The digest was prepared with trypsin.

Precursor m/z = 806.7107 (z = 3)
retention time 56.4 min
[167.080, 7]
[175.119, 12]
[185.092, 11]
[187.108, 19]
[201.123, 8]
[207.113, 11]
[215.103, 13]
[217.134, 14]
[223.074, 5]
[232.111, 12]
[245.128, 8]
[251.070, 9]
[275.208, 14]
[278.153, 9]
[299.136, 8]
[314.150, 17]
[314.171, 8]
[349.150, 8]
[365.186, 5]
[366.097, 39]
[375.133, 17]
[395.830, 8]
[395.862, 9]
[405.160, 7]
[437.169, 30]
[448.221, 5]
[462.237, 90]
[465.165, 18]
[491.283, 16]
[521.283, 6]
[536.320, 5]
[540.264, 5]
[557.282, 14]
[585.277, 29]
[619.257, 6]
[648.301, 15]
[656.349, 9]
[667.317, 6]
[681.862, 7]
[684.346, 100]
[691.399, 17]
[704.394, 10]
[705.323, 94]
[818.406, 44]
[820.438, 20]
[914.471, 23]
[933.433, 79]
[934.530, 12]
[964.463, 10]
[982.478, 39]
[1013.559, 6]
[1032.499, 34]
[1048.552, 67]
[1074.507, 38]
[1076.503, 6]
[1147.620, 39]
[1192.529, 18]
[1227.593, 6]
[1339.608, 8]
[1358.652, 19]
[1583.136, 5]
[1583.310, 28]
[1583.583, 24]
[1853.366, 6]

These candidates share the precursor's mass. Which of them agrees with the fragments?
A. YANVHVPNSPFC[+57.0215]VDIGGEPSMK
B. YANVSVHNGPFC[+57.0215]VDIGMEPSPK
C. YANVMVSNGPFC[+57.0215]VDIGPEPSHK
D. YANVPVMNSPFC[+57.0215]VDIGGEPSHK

Candidate A: YANVHVPNSPFC[+57.0215]VDIGGEPSMK. The matched b and y ions number 16 for A, 3 for B, 2 for C and 2 for D.

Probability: 0.99
Fragment annotation: y2 (278.153), y3 (365.186), y4 (462.237), y6 (648.301), y7 (705.323), y8 (818.406), y9 (933.433), y10 (1032.499), y11 (1192.529), y12 (1339.608), b3 (349.150), b4 (448.221), b5 (585.277), b6 (684.346), b9 (982.478), b10 2+ (540.264), b6-NH3 (667.317), b9-H2O (964.463), a2 (207.113), a5 (557.282), a6 (656.349), int SP-H2O (167.080), int SP (185.092), int VD-CO (187.108), int VD (215.103), int PF-CO (217.134), int PF (245.128), int PNS (299.136), int C[+57.0215]VD (375.133), int PFC[+57.0215] (405.160), int PFC[+57.0215]VD (619.257)